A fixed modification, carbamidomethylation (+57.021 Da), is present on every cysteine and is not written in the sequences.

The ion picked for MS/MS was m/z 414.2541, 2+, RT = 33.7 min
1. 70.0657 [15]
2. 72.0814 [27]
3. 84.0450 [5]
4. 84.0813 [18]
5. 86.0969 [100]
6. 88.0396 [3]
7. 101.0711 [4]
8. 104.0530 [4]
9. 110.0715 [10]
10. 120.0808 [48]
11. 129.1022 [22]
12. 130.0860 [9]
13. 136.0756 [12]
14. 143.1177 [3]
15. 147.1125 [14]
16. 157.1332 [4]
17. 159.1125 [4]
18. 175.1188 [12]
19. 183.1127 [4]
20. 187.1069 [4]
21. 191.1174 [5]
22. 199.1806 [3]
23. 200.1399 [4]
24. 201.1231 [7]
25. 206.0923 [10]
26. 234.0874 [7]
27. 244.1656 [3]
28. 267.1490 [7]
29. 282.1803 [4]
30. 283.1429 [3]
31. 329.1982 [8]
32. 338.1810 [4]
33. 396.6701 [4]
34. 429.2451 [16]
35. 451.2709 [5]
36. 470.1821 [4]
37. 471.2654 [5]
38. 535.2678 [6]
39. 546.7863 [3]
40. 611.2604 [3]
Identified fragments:
y1 147.1125
y4 429.2451
b2 187.1069
y1-H2O 129.1022
y1-NH3 130.0860
b3-H2O 282.1803
a2 159.1125
internal SL-H2O 183.1127
internal SL 201.1231
P immonium 70.0657
V immonium 72.0814
Q-NH3 immonium 84.0450
K-NH3 immonium 84.0813
L/I immonium 86.0969
Q immonium 101.0711
Best candidate: VSLVPGQK (0.90)
Mods: none
Formula: C37H66N10O11
Calculated mass: 826.4913 Da
Share of listed intensity explained: 58%
Bonds covered: 3 of 7
Measured neutral mass: 826.494 Da
Stretches of unproven order: V1-S2, L3-V4, P5-Q7

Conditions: The sample was sourced from Nasonia vitripennis. Proteolysis was carried out with trypsin. The data come from Q Exactive HF.